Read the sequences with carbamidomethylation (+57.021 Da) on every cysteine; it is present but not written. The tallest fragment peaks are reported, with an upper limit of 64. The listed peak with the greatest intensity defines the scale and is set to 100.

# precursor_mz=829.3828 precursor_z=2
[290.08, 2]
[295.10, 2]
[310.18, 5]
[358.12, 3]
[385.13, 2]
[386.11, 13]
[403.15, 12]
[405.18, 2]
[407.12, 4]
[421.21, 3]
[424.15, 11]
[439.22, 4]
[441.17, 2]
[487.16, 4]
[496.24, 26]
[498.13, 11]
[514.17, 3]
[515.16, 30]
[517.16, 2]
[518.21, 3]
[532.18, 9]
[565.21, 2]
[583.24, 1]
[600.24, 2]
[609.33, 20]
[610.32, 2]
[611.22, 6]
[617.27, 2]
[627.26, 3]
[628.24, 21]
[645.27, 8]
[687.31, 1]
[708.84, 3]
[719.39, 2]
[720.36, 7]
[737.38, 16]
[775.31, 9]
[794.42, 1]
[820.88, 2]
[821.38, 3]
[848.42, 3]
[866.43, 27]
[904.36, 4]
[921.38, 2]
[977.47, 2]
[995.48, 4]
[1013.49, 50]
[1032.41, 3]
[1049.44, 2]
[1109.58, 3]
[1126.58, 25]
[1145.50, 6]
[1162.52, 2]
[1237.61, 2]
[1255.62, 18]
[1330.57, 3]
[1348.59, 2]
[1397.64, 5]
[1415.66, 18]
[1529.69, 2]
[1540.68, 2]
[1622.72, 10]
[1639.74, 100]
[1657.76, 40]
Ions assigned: internal CE at 290.08, y2 at 310.18, b3-H2O at 385.13, b3-NH3 at 386.11, internal FEQ at 405.18, y3-H2O at 421.21, y3 at 439.22, y4 at 496.24, b4-H2O at 514.17, b4-NH3 at 515.16, b4 at 532.18, y5 at 609.33, a5 at 617.27, b5-H2O at 627.26, b5-NH3 at 628.24, b5 at 645.27, y6-NH3 at 720.36, y6 at 737.38, b6-NH3 at 775.31, precursor-NH3++ at 820.88, precursor-NH3++ isotope at 821.38, y7 at 866.43, b7-NH3 at 904.36, b7 at 921.38, y8-H2O at 995.48, y8 at 1013.49, b8-NH3 at 1032.41, b8 at 1049.44, y9 at 1126.58, b9-NH3 at 1145.50, b9 at 1162.52, y10-H2O at 1237.61, y10 at 1255.62, b11-H2O at 1330.57, b11 at 1348.59, y11-H2O at 1397.64, y11 at 1415.66, y12 at 1529.69, precursor at 1657.76
Top hit: QNCELFEQLGEYK (99%)
Elemental formula: C72H108N18O25S
Intensity explained: 67%
Bonds covered: 11 of 12
Protein: Albumin (ALB, P02768)
Protein positions: 414-426
Protein's organism: Homo sapiens
Measured neutral mass: 1656.751 Da
Order not shown by the fragments: Y12-K13

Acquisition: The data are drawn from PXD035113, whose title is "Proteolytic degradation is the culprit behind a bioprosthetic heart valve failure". Source organism: Homo sapiens. The proteins underwent trypsin digestion. Spectra from maXis.